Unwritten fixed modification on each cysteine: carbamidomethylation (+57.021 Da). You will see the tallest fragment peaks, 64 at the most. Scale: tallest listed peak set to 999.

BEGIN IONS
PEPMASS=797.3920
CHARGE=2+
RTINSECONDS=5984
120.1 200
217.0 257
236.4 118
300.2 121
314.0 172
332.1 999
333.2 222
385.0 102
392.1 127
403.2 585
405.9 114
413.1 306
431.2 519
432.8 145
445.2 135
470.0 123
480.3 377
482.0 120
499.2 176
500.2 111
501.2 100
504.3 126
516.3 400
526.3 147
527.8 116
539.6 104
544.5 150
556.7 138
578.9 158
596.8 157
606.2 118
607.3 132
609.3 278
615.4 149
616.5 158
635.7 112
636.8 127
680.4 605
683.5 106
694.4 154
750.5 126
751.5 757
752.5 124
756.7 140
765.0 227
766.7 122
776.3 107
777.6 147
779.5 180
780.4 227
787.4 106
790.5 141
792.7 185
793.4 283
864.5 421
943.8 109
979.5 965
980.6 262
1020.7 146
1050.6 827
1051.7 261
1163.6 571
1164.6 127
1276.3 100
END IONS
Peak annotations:
333.2  y3 +GTR
480.3  y4 +F
609.3  y5 +E
680.4  y6 +A
751.5  y7 +A
864.5  y8 +I
432.8  y8(2+)
979.5  y9 +D
1050.6  y10 +A
1163.6  y11 +L
217.0  b2 +SE
332.1  b3 +D
431.2  b4 +V
615.4  b6 +LA
413.1  b4-H2O
526.3  b5-H2O
403.2  a4
516.3  a5
120.1  immonium F
752.5  y7 iso1
980.6  y9 iso1
1051.7  y10 iso1
1164.6  y11 iso1
Top candidate: SEDVLADIAAEFGTR (almost certain, 99%)
Calculated monoisotopic mass: 1592.7682 Da | Precursor mass error: +0.8 ppm | Matched intensity: 62% | Residues whose order the peaks leave open: S1-E2, G13-R15

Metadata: The sample derives from Methylorubrum extorquens PA1. Recorded for this sample: strain: PA1; material: bacterial cells; setting: in planta (Arabidopsis thaliana phyllosphere). Cleavage enzyme: trypsin. Acquired on Orbitrap Fusion with HCD. Fragment m/z values are accurate only to about 0.5.